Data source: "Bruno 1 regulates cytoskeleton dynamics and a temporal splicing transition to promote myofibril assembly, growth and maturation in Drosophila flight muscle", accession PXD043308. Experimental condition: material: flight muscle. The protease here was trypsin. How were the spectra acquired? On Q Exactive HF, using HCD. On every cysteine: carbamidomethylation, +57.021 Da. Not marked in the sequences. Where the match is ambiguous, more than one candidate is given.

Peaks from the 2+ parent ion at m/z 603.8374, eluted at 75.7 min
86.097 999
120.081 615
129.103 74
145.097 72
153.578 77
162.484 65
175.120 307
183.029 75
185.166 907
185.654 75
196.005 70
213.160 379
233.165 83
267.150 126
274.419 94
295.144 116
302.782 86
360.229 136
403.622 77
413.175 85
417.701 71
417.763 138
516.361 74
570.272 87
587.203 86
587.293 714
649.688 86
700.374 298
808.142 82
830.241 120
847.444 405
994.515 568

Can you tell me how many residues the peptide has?
9 residues in total.

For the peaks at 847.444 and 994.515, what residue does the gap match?
The spacing comes out at 147.071. That corresponds to phenylalanine (F), residue mass 147.068.

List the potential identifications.
VIFFLPWQ(deam)R [95%]

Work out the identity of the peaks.
imm L/I at 86.097; imm F at 120.081; y(1) at 175.120; a(2) at 185.166; b(2) at 213.160; internal-FF-CO at 267.150; internal-FF at 295.144; b(3) at 360.229; y(4)-NH3 at 570.272; y(4) at 587.293; y(5) at 700.374; y(6) at 847.444; y(7) at 994.515

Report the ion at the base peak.
What appears at m/z 86.097 is imm L/I, namely the immonium ion of leucine or isoleucine.